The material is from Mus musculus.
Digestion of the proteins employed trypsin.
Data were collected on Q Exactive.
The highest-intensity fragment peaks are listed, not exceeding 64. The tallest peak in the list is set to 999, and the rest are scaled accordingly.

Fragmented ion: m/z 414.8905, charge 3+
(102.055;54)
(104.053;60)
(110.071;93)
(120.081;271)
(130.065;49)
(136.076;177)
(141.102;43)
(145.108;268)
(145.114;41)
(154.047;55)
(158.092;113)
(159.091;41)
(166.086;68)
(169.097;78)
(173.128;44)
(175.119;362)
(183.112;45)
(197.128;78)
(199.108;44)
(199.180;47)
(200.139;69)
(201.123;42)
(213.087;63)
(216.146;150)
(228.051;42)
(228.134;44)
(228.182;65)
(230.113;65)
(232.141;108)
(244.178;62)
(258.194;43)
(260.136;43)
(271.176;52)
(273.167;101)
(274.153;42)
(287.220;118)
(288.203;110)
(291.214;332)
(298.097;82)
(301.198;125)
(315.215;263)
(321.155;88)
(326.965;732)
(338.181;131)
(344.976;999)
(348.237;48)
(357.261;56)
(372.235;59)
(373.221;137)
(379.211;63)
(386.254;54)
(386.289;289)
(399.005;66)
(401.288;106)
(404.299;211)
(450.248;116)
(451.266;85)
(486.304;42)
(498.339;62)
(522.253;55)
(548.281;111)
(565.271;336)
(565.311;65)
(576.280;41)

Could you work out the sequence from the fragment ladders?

For the precursor at m/z 414.8905 in charge state 3+, the neutral mass is 1241.650 Da.

The y-ion series, read from the C-terminus, with a start of 19.018 (water plus a proton):
y1 175.119: +156.101 = R
y2 338.181: +163.062 = Y
y3 451.266: +113.085 = L/I
y4 565.311: +114.045 = N
From: last y ion; to: whole peptide (MH+); difference: 677.35 = a gap of unknown composition

b ions read from the N-terminal end; the starting point is a proton (1.007):
b1 232.141: +231.134 = S with the terminal +144.10
b2 379.211: +147.070 = F
b3 450.248: +71.037 = A
b4 565.271: +115.023 = D

From b 565.271, y 565.311 and the neutral mass: 113.08 = L/I

[iTRAQ4plex]-SFADINLYR is the matched peptide, and its calculated mass is 1241.653 Da. Telling L from I takes more than these masses.

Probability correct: 99%
Explained peaks:
175.119  y(1)
338.181  y(2)
451.266  y(3)
565.311  y(4)
232.141  b(1)
379.211  b(2)
450.248  b(3)
565.271  b(4)
158.092  y(1)-NH3
321.155  y(2)-NH3
548.281  y(4)-NH3
120.081  immonium F
136.076  immonium Y
145.108  whole tag